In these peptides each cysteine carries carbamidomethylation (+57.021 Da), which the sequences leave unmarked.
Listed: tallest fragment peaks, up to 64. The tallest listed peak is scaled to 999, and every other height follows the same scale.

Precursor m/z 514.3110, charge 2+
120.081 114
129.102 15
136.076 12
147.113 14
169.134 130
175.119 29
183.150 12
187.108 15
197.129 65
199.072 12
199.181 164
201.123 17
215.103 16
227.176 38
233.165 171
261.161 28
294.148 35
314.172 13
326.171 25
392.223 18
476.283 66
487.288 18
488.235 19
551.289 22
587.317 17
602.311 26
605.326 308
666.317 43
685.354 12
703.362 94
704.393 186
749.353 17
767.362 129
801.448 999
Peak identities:
m/z 169.134: int PV-CO
m/z 175.119: y1
m/z 197.129: int PV
m/z 199.181: a2
m/z 201.123: int SI
m/z 227.176: b2
m/z 326.171: int PVE
m/z 392.223: y7-H2O^2+
m/z 476.283: y4
m/z 587.317: y5-H2O
m/z 605.326: y5
m/z 704.393: y6
m/z 801.448: y7
Call: IIPVETSIR 99%
Modifications: none
Formula: C46H82N12O14
Theoretical neutral mass: 1026.6073 Da
Bonds covered: 5 of 8
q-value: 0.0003
Stretches of unproven order: T6-I8

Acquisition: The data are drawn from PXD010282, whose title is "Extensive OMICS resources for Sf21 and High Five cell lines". Organisms in this study: Spodoptera frugiperda and Trichoplusia ni. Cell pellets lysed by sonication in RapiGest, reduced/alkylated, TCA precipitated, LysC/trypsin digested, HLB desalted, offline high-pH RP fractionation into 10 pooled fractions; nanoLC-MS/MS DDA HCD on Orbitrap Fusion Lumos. Sample details: strain: High Five; material: cells; extract: tryptic peptides, high pH reversed-phase prefractionated; method: MaxQuant Andromeda peak list, HCD FTMS. Enzyme: trypsin. Processing: isotope clusters collapsed and converted to charge 1; other peaks left as measured.